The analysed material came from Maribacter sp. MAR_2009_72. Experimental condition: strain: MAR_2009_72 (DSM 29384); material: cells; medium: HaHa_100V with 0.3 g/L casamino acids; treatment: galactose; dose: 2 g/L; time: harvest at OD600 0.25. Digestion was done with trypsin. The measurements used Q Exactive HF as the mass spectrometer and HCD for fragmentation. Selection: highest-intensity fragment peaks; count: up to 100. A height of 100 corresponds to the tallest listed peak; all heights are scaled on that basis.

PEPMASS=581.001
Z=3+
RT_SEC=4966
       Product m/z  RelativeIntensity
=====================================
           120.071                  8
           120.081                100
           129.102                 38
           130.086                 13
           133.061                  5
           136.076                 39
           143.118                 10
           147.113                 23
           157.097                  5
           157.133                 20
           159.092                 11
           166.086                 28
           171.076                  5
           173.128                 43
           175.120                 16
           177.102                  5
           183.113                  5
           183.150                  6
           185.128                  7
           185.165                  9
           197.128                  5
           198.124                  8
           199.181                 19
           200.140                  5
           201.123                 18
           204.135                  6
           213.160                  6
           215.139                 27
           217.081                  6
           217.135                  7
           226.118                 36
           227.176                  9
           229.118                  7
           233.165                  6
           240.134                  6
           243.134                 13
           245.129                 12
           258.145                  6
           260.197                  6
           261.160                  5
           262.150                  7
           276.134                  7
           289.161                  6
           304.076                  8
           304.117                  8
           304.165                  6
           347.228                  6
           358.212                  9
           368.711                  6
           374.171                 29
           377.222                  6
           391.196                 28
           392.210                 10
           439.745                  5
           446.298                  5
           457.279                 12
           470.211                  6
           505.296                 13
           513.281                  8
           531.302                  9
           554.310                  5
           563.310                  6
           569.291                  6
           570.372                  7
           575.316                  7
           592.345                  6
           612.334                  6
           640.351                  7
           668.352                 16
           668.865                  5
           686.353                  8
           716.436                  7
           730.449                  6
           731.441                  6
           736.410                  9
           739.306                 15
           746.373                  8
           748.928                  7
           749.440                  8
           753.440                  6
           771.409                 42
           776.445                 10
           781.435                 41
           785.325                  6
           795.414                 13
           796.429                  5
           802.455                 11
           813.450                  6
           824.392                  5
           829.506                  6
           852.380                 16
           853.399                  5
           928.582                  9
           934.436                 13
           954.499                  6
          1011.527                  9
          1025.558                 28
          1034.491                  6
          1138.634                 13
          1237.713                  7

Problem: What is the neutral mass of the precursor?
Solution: Using (m/z − 1.00728) × 3, the mass is 1739.981 Da.

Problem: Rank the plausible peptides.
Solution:
- IGFHVNIPFLVIPQF, probability 0.99

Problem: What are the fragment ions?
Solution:
imm. F 120.081
b7 781.435
y3-NH3 374.171
y1 166.086
y3 391.196
b9 1025.558
b6 668.352
b10 1138.634
int PFLV 457.279
a2 143.118
int IPF 358.212
b9^2 513.281
prec-NH3^3 575.316
y2-H2O 276.134
y6 716.436
b11 1237.713
a7 753.440
b8^2 439.745
b5 554.310

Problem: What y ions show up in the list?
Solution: y1, y3 and y6.

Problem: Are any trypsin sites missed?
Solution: No missed cleavages.

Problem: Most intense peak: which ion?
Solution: The ion imm. F gives the peak at m/z 120.081; it corresponds to the immonium ion of phenylalanine.

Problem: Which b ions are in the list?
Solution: b5, b6, b7, b8, b9, b10 and b11.